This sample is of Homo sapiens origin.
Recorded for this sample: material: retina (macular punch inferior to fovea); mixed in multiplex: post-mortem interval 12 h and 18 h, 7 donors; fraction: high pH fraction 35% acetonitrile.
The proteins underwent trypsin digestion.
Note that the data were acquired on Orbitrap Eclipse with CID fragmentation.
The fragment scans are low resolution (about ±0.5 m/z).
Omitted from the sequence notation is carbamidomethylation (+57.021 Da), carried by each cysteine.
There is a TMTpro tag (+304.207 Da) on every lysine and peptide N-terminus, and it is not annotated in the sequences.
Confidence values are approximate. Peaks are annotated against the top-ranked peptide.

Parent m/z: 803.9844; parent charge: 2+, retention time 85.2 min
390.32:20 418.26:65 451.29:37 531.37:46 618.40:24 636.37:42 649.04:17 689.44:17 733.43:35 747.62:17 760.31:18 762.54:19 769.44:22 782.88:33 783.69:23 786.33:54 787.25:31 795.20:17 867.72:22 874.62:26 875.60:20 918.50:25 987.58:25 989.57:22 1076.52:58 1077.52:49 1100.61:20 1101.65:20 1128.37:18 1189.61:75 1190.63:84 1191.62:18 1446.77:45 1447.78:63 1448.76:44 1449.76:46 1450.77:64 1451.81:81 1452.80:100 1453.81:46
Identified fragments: 390.32 a1; 418.26 b1; 531.37 b2; 618.40 b3; 689.44 b4; 733.43 y6; 795.20 prec-H2O 2+; 874.62 b6; 918.50 y8; 987.58 b7; 989.57 y9; 1076.52 y10; 1077.52 y10 M+1; 1100.61 b8; 1189.61 y11
Candidate: LLSAGQLLFQGR
Confidence: firm
Lower-ranked matches: none found
Mods: only the fixed ones | Precursor mass error: +1.0 ppm | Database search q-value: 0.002 | Residues whose order the peaks leave open: G5-Q6, F9-R12